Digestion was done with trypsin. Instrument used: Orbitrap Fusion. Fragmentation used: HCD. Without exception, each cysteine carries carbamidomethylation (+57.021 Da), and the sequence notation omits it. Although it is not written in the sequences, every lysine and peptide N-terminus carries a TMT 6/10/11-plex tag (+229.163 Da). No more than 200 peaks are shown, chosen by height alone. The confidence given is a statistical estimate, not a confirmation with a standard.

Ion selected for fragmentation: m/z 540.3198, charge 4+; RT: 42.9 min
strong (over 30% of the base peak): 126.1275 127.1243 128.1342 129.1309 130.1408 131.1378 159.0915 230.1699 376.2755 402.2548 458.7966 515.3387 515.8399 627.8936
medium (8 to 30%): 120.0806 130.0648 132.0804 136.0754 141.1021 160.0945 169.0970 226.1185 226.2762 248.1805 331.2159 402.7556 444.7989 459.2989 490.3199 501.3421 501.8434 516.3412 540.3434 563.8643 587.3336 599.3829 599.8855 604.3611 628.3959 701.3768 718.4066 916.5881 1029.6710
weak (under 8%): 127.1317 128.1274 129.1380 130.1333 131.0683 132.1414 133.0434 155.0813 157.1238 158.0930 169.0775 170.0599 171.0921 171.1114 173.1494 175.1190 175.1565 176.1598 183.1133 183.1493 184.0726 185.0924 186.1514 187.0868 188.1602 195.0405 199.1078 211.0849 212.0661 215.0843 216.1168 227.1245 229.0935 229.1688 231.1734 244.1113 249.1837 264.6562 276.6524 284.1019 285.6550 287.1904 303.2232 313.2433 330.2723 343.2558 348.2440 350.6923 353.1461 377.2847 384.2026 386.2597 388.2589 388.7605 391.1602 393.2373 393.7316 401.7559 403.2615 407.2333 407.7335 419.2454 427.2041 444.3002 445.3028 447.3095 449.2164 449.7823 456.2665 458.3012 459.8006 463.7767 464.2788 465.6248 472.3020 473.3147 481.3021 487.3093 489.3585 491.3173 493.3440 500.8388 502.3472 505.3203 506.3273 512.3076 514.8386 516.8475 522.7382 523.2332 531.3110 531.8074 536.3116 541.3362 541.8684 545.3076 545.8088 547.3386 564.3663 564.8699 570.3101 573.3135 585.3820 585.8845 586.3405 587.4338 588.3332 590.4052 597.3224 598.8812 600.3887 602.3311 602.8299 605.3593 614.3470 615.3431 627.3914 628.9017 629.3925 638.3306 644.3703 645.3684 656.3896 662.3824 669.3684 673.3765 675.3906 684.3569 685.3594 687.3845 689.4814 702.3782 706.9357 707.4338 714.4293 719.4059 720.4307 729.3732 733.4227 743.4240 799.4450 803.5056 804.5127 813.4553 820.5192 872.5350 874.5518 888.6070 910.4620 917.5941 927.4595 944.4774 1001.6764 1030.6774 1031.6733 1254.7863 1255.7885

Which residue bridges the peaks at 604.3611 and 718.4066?
The distance between the peaks is 114.0455, which fits the residue mass of asparagine (N), 114.0429.

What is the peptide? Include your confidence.
KSELLPAGWNNNK [secure, 99%]

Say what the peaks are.
b5 2+ (515.3387), imm(W) (159.0915), cleaved tag (230.1699), b4 2+ (458.7966), b5 2+ isotope (515.8399), y1 (376.2755), reporter (127.1243), b3 2+ (402.2548), reporter (128.1342), reporter (130.1408), reporter (126.1275), reporter (131.1378), reporter (129.1309), b8 2+ (627.8936), b7 2+ (599.3829), y2 (490.3199), b4 2+ isotope (459.2989), b5 (1029.6710), b8 2+ isotope (628.3959), int. PAG (226.1185), b6 2+ (563.8643), y3 (604.3611), b5 2+ 2nd isotope (516.3412), b7 2+ isotope (599.8855), y4-NH3 (701.3768), b4 (916.5881), b3 2+ isotope (402.7556), int. PA (169.0970), y4 (718.4066), imm(W) isotope (160.0945), y3-NH3 (587.3336), int. PA-CO (141.1021), b6 2+ isotope (564.3663), b5 isotope (1030.6774), b8 2+ 2nd isotope (628.9017), b3 (803.5056), y4-NH3 isotope (702.3782), b7 2+ 2nd isotope (600.3887), b4 isotope (917.5941), y3 isotope (605.3593), b4 2+ 2nd isotope (459.8006), cleaved tag isotope (231.1734), b8 (1254.7863), reporter (128.1274), y4 isotope (719.4059), a5 (1001.6764), y3-NH3 isotope (588.3332), b5 2nd isotope (1031.6733), int. NN (229.0935), b3 2+ 2nd isotope (403.2615), b8 isotope (1255.7885), reporter isotope (132.1414), reporter (130.1333), b3 isotope (804.5127), b6 2+ 2nd isotope (564.8699), b1 (587.4338), reporter (129.1380), reporter (127.1317), y6-NH3 (944.4774), b5 2+ 3rd isotope (516.8475), int. PAG isotope (227.1245)

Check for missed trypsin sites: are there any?
Yes, 1: after K1.

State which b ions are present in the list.
b1, b3, b4, b5, b6, b7 and b8.

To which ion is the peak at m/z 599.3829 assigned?
Peak m/z 599.3829 -> b7 2+: the first 7 residues (KSELLPA), charge 2+.